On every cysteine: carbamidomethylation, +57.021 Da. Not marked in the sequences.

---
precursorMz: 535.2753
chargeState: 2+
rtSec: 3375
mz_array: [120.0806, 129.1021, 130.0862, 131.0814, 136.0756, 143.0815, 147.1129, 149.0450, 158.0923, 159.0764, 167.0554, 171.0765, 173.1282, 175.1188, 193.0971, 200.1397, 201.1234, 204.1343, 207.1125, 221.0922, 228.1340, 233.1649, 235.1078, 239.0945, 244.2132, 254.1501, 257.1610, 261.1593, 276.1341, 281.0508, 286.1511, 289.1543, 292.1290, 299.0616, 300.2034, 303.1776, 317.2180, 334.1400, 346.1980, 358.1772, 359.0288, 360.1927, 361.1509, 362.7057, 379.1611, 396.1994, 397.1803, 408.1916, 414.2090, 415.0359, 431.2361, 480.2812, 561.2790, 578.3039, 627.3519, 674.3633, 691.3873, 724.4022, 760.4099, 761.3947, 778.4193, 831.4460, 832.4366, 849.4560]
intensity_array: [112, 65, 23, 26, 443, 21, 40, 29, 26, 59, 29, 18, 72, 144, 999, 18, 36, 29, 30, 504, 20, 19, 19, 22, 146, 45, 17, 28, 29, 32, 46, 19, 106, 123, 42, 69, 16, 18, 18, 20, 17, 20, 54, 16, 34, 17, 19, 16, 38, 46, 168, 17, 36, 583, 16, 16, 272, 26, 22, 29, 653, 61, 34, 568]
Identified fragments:
- 193.0971: a2
- 778.4193: y6
- 578.3039: y4
- 849.4560: y7
- 221.0922: b2
- 136.0756: immonium Y
- 691.3873: y5
- 431.2361: y3
- 175.1188: y1
- 120.0806: immonium F
- 292.1290: b3
- 173.1282: internal-SL-28
- 303.1776: y2
- 831.4460: y7-18
- 159.0764: internal-AS
- 361.1509: b4-18
- 286.1511: y2-17
- 414.2090: y3-17
- 561.2790: y4-17
- 201.1234: internal-SL
- 379.1611: b4
- 832.4366: y7-17
- 207.1125: internal-YA-28
- 761.3947: y6-17
- 276.1341: internal-FQ
- 261.1593: internal-LF
- 158.0923: y1-17
- 131.0814: internal-AS-28
- 760.4099: y6-18
- 235.1078: internal-YA
- 233.1649: internal-LF-28
- 346.1980: y5(2+)
- 674.3633: y5-17
Candidate peptides:
* GYASLFQQR | 0.99
Modifications: none; Formula: C48H72N14O14; Monoisotopic mass: 1068.5352 Da; Error: +0.8 ppm; Share of listed intensity explained: 84%; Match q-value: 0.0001; From protein: F-BAR domain-containing protein (EHI_065490, B1N368); Protein positions: 29-37; Species: Entamoeba histolytica; Order not shown by the fragments: G1-Y2
Likely interfering peptide: EDTPFYIGK (2+, m/z 535.26): y1 147.1129, y2 204.1343, y3 317.2180, y4 480.2812, y5 627.3519, y6 724.4022

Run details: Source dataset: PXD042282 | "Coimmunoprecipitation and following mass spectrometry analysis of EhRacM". The sample was sourced from Entamoeba histolytica HM-1:IMSS. Conditions of this sample: strain: HM-1:IMSS; material: trophozoites; genotype: empty vector (pEhEx-HA mock); treatment: DSP crosslinking; medium: BIS medium; extract: anti-HA co-immunoprecipitation eluate. The sample was digested using trypsin. Instrument: Orbitrap Fusion Lumos.